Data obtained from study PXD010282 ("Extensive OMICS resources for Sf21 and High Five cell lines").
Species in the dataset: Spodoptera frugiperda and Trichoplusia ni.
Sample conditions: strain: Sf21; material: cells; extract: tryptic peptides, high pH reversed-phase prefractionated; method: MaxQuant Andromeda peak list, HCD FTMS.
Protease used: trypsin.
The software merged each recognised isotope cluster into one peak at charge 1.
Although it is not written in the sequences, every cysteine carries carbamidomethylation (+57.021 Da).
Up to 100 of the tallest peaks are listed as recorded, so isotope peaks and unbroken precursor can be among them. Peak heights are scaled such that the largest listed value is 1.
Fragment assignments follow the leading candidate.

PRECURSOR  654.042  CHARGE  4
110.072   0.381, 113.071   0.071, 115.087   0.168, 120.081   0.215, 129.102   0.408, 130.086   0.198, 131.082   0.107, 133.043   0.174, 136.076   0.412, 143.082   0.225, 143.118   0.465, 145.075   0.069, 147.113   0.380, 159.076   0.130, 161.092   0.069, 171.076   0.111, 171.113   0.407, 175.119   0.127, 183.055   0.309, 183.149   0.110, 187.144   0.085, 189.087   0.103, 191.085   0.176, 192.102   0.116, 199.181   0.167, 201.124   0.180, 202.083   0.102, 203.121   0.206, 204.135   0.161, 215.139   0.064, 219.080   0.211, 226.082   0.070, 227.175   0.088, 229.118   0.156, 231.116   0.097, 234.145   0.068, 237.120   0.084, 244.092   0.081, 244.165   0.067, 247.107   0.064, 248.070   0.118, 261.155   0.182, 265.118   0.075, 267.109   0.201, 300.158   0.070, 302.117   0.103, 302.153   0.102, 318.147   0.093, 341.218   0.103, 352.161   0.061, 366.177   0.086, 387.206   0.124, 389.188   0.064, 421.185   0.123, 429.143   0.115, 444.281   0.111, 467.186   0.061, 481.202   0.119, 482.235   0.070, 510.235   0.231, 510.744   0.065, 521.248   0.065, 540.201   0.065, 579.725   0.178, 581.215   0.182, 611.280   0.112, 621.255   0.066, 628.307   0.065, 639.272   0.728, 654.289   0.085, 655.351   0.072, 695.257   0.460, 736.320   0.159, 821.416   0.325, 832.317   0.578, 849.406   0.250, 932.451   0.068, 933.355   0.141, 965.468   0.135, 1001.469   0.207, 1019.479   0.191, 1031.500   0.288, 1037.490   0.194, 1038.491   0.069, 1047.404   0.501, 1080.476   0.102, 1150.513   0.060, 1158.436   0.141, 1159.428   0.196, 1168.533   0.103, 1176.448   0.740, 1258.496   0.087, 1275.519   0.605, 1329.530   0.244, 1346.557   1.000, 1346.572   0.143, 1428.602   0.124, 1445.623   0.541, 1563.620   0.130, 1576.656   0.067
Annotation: 147.113 y1; 204.135 y2; 261.155 y3; 131.082 y3++; 421.185 y4; 581.215 y5; 695.257 y6; 832.317 y7; 933.355 y8; 467.186 y8++; 1047.404 y9; 1176.448 y10; 1275.519 y11; 1346.557 y12; 1445.623 y13; 1576.656 y14; 159.076 b2; 510.235 b5; 639.272 b6; 736.320 b7; 849.406 b8; 1037.490 b10; 1168.533 b11; 129.102 y1-H2O; 130.086 y1-NH3; 1158.436 y10-H2O; 1159.428 y10-NH3; 579.725 y10-H2O++; 1258.496 y11-NH3; 1329.530 y12-NH3; 1428.602 y13-NH3; 621.255 b6-H2O; 932.451 b9-H2O; 1019.479 b10-H2O; 1150.513 b11-H2O; 482.235 a5; 611.280 a6; 821.416 a8; 143.118 VA-CO internal; 161.092 TS-CO internal; 171.076 TS-H2O internal; 171.113 VA internal; 187.144 IT-CO internal; 189.087 TS internal; 191.085 SM-CO internal; 201.124 VE-CO internal; 203.121 MV-CO internal; 215.139 IT internal; 219.080 SM internal; 226.082 EN-H2O internal; 229.118 VE internal; 231.116 MV internal; 244.092 EN internal; 267.109 HE internal; 302.153 MVA internal; 318.147 SMV internal; 352.161 DVH internal; 366.177 VHE internal; 389.188 SMVA internal; 481.202 DVHE internal; 110.072 immonium H; 133.043 immonium C(cam); 1038.491 b10 isotope
Call: GTDVHEPITSMVAVENTHNCCGGK [almost certain, 99%]
Modifications: only the fixed ones
Elemental formula: C105H169N33O39S3